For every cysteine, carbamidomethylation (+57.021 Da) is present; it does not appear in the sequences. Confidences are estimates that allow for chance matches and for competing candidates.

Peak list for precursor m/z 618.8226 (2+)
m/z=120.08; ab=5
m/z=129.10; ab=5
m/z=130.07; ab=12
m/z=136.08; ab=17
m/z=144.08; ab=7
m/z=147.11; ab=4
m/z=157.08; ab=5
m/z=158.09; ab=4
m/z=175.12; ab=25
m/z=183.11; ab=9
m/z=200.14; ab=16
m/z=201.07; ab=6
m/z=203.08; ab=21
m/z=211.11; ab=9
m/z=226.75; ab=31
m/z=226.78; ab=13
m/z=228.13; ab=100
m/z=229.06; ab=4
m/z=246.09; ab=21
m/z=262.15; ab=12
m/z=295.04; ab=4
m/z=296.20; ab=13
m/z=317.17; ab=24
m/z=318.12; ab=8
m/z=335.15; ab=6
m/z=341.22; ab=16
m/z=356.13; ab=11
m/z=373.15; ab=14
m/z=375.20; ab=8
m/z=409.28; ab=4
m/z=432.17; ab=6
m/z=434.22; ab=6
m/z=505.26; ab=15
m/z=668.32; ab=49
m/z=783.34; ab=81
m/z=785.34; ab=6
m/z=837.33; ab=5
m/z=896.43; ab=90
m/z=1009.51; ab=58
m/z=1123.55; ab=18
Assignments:
175.12 y1 +R
335.15 y2 +C
434.22 y3 +V
505.26 y4 +A
668.32 y5 +Y
783.34 y6 +D
896.43 y7 +L
1009.51 y8 +I
1123.55 y9 +N
228.13 b2 +IN
341.22 b3 +I
158.09 y1-NH3
318.12 y2-NH3
211.11 b2-NH3
200.14 a2
136.08 imm Y
Call: INILDYAVCR [firm, 99%]
PTMs: only the fixed ones | Formula: C54H89N15O16S | Explained intensity: 68% | Backbone bonds with an ion: 9 of 9 | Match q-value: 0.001 | Protein match: BATXSVSP11 (A0A1L8D610) | Position in protein: 166-175 | Observed mass: 1235.631 Da | Cleavage: one end was not made by the enzyme

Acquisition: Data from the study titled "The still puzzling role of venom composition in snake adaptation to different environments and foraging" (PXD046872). Recorded for this sample: material: venom (pooled per species); extract: in-solution tryptic digest (FASP); setting: wild-caught, Amazon rainforest. Digestion: trypsin. Instrument | Orbitrap Exploris 480.